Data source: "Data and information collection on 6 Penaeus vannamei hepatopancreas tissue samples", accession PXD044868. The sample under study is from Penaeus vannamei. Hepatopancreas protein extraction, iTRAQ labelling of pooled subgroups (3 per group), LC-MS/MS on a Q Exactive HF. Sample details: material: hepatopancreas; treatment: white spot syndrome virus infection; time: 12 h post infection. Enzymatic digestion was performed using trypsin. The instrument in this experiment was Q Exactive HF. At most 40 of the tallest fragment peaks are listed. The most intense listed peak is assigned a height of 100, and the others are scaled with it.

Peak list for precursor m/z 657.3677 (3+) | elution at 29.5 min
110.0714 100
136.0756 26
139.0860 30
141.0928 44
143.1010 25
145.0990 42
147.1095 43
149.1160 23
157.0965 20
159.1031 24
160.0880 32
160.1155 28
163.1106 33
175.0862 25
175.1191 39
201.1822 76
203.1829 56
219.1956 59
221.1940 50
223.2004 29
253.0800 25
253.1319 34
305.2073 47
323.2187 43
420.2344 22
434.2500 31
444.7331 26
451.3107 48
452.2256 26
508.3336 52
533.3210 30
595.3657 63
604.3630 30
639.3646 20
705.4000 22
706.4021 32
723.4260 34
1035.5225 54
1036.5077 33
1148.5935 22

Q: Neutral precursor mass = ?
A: In daltons, 1969.081, from (m/z − 1.00728) × 3.

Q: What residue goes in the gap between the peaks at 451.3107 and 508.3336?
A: The spacing of 57.0229 matches glycine (G), whose residue mass is 57.0215.

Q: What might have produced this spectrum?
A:
#1 [iTRAQ8plex]-EVATNSELVQSGK[iTRAQ8plex] | 0.99

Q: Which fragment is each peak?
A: 451.3107 [y1+] | 508.3336 [y2+] | 595.3657 [y3+] | 723.4260 [y4+] | 434.2500 [b1+] | 533.3210 [b2+] | 604.3630 [b3+] | 705.4000 [b4+] | 1035.5225 [b7+] | 1148.5935 [b8+] | 706.4021 [y4-NH3+] | 305.2073 [intact tag]

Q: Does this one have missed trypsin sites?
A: Missed cleavages: none.

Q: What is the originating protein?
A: Keratin, type I cytoskeletal 14 (KRT14, P02533, Homo sapiens), residues 316 to 328 (shared; other genes: 1).